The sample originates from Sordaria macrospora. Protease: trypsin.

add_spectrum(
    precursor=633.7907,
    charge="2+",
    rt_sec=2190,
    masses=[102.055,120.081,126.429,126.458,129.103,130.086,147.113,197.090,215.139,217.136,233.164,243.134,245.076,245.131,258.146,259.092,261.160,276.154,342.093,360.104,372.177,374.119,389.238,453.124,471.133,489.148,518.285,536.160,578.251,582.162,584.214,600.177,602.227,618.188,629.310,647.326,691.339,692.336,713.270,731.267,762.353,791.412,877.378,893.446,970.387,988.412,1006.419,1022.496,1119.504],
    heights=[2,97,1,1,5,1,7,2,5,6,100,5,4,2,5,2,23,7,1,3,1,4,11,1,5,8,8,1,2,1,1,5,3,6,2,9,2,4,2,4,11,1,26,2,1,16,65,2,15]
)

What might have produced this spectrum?
FLEDDEELEK
Confidence in the match: very high
Also possible: none in contention

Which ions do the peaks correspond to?
147.113: y1, 276.154: y2, 389.238: y3, 518.285: y4, 647.326: y5, 762.353: y6, 877.378: y7, 1006.419: y8, 1119.504: y9, 261.160: b2, 129.103: y1-H2O, 130.086: y1-NH3, 258.146: y2-H2O, 629.310: y5-H2O, 988.412: y8-H2O, 233.164: a2, 215.139: internal LE-CO, 243.134: internal LE, 245.076: internal ED, 259.092: internal EE, 342.093: internal EDD-H2O, 360.104: internal EDD, 372.177: internal EEL, 374.119: internal DEE, 489.148: internal EDDE, 102.055: imm. E, 120.081: imm. F

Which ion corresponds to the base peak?
m/z 233.164 is due to a2, that is, the first 2 residues (FL), charge 1+, minus CO.

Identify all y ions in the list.
y1, y2, y3, y4, y5, y6, y7, y8 and y9.

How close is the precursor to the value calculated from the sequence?
Calc. m/z 633.7904, error +0.4 ppm.

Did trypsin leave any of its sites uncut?
No.